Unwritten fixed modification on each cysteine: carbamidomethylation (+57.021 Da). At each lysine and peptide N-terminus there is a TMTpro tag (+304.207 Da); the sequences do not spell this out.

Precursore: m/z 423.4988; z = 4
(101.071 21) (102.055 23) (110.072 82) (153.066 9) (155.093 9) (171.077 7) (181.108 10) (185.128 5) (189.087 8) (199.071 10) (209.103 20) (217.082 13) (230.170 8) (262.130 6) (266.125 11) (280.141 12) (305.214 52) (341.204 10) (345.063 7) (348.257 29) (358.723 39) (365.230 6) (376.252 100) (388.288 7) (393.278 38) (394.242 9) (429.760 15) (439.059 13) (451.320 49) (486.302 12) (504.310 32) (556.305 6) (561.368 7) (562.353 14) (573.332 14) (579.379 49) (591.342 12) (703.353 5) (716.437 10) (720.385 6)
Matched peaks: 451.320 y1, 579.379 y2, 716.437 y3, 358.723 y3(2+), 394.242 y4(2+), 429.760 y5(2+), 486.302 y6(2+), 376.252 b1, 504.310 b2, 591.342 b3, 720.385 b4, 561.368 y2-H2O, 562.353 y2-NH3, 573.332 b3-H2O, 703.353 b4-NH3, 348.257 a1, 181.108 internal AH-CO, 185.128 internal LA, 189.087 internal SE-CO, 199.071 internal SE-H2O, 209.103 internal AH, 217.082 internal SE, 266.125 internal HQ, 280.141 internal AAH, 101.071 immonium Q, 102.055 immonium E, 110.072 immonium H, 305.214 intact tag
Likeliest peptide: AQSELAAHQK - very strong
Modifications: only the fixed ones
Elemental formula: C61[13C]14H125N17[15N]4O22
Bond coverage: 9 of 9
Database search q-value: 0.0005
Source protein: Proteasome subunit alpha type-1 (PSMA1, P25786)
Protein positions: 52-61
Protein's organism: Homo sapiens
Stretches of unproven order: none

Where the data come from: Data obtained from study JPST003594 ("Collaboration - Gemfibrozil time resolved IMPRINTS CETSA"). The sample material stems from Homo sapiens. Time-resolved IMPRINTS-CETSA (thermal shift proteomics) study of PC3 prostate cancer cells treated with 1 mM gemfibrozil, to find proteins whose thermal stability changes over time after treatment. DMSO control and four treatment times (30 min, 2 h, 6 h, 12 h) in three biological replicates were TMT16-multiplexed per heating temperature and fractionated before LC-MS. The sample: strain: PC3; fraction: 8. The protease used was trypsin. MS2 spectra: HCD, acquired on Q Exactive.